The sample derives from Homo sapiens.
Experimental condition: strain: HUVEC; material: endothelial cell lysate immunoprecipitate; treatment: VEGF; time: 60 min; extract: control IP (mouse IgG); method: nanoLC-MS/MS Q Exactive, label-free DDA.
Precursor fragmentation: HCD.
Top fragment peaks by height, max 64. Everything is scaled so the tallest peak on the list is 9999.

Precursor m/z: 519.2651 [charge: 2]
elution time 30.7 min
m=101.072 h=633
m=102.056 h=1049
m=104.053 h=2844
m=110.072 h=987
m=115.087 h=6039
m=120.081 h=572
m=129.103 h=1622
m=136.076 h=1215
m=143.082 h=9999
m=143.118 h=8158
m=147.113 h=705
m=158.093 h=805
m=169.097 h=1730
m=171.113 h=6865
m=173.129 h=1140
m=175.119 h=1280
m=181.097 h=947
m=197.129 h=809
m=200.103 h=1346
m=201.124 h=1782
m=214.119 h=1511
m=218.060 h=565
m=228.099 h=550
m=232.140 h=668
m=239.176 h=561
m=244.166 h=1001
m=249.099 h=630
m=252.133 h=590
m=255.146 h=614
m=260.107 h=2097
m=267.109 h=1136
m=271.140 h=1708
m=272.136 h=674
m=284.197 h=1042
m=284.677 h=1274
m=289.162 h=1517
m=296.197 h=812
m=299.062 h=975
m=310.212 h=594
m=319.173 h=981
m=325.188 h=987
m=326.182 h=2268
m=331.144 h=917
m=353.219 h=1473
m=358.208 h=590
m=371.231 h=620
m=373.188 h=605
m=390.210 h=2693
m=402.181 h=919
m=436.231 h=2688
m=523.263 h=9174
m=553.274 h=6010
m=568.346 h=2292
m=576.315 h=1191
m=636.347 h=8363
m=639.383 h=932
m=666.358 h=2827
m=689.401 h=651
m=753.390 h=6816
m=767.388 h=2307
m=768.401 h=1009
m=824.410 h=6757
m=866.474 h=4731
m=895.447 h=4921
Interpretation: AAAGMLSFGGR
How sure: secure, 99%
PTMs: none
Elemental formula: C44H72N14O13S
Error: +3.1 ppm
Bond coverage: 9 of 10
From protein: Actin-related protein 2/3 complex subunit 1B (ARPC1B, O15143)
Matched peaks:
* 175.12 = y(1)
* 232.14 = y(2)
* 289.16 = y(3)
* 436.23 = y(4)
* 523.26 = y(5)
* 636.35 = y(6)
* 767.39 = y(7)
* 824.41 = y(8)
* 895.45 = y(9)
* 143.08 = b(2)
* 214.12 = b(3)
* 271.14 = b(4)
* 402.18 = b(5)
* 158.09 = y(1)-NH3
* 272.14 = y(3)-NH3
* 115.09 = a(2)
* 173.13 = internal-LS-CO
* 200.10 = internal-AAG
* 201.12 = internal-LS
* 260.11 = internal-AGM
* 331.14 = internal-AAGM
* 373.19 = internal-AGML
* 104.05 = imm M
* 120.08 = imm F